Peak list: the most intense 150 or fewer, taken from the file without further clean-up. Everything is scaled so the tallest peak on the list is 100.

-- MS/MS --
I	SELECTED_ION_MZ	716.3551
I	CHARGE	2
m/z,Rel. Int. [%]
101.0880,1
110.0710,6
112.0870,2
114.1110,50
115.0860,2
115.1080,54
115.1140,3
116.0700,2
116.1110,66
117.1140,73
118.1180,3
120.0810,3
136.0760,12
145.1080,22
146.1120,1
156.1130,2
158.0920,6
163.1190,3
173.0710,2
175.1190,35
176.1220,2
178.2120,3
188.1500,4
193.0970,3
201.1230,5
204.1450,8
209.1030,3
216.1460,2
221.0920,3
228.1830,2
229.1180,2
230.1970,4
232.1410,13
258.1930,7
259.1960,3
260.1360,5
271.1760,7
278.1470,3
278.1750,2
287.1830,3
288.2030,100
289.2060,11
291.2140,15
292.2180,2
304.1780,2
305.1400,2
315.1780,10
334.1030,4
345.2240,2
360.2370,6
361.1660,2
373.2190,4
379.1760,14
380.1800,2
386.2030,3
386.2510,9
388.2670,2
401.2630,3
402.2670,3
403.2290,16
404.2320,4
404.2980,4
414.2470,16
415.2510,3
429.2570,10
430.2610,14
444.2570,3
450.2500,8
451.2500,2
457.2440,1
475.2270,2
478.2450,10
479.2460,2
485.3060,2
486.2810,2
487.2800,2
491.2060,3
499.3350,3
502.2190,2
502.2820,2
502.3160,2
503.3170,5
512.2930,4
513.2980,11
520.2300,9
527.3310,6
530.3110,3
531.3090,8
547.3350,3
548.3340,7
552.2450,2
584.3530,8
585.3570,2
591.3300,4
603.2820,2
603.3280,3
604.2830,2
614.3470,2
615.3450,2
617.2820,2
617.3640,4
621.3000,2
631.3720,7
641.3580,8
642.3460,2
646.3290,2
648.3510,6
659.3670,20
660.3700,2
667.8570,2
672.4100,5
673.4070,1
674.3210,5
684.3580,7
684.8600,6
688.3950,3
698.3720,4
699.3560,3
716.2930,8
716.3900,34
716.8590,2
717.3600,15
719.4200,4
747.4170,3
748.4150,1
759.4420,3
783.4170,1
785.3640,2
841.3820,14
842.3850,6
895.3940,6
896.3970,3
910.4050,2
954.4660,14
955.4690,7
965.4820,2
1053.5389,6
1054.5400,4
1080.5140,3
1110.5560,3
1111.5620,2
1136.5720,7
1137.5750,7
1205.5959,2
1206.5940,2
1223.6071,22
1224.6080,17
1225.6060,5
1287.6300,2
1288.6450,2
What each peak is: 175.1190 is y1, 288.2030 is y2, 403.2290 is y3, 621.3000 is y4, 841.3820 is y6, 954.4660 is y7, 1053.5389 is y8, 232.1410 is b1, 379.1760 is b2, 478.2450 is b3, 591.3300 is b4, 648.3510 is b5, 158.0920 is y1-NH3, 271.1760 is y2-NH3, 386.2030 is y3-NH3, 603.2820 is y4-H2O, 1136.5720 is y9-CH4SO, 315.1780 is b2-CH4SO, 361.1660 is b2-H2O, 414.2470 is b3-CH4SO, 527.3310 is b4-CH4SO, 584.3530 is b5-CH4SO, 747.4170 is b6-CH4SO, 965.4820 is b7-CH4SO, 1080.5140 is b8-CH4SO, 204.1450 is a1, 450.2500 is a3, 684.3580 is prec-CH4SO(2+), 193.0970 is GY-CO internal, 201.1230 is DI-CO internal, 221.0920 is GY internal, 229.1180 is DI internal, 334.1030 is W[+31.9898]D internal, 552.2450 is LGYW[+31.9898] internal, 112.0870 is imm. R-NH3, 136.0760 is imm. Y, 145.1080 is intact tag, 114.1110 is reporter, 115.1080 is reporter, 115.1140 is reporter, 116.1110 is reporter, 117.1140 is reporter, 118.1180 is reporter+i, 146.1120 is intact tag+i, 176.1220 is y1+i, 289.2060 is y2+i, 380.1800 is b2+i, 404.2320 is y3+i, 415.2510 is b3-CH4SO+i, 451.2500 is a3+i, 479.2460 is b3+i, 585.3570 is b5-CH4SO+i, 684.8600 is prec-CH4SO(2+)+i, 748.4150 is b6-CH4SO+i, 842.3850 is y6+i, 955.4690 is y7+i, 1054.5400 is y8+i, 1137.5750 is y9-CH4SO+i
Top hit: [+144.1021]-SM[+15.9949]VLGYW[+31.9898]DIR
Conf.: 90%
Next best: n/a
PTMs: an iTRAQ 4-plex tag on the N-terminus, oxidation on M2 and dioxidation on W7 | Chemical formula: C61[13C]3H98N15[15N]O19S | Monoisotopic mass: 1430.6986 Da | Precursor mass error: -2.1 ppm | Source protein: Glutathione S-transferase Mu 5 (Gstm5, P48774) | Taxon: Mus musculus | Observed mass: 1430.696 Da | Order taken from the database: none

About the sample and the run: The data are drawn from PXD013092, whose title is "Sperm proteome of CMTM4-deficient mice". The sample was obtained from Mus musculus. Experimental condition: material: sperm; itraq mix: Cmtm4 knockout and wild type. Proteins were cut into peptides with trypsin. The peptides were measured on Q Exactive.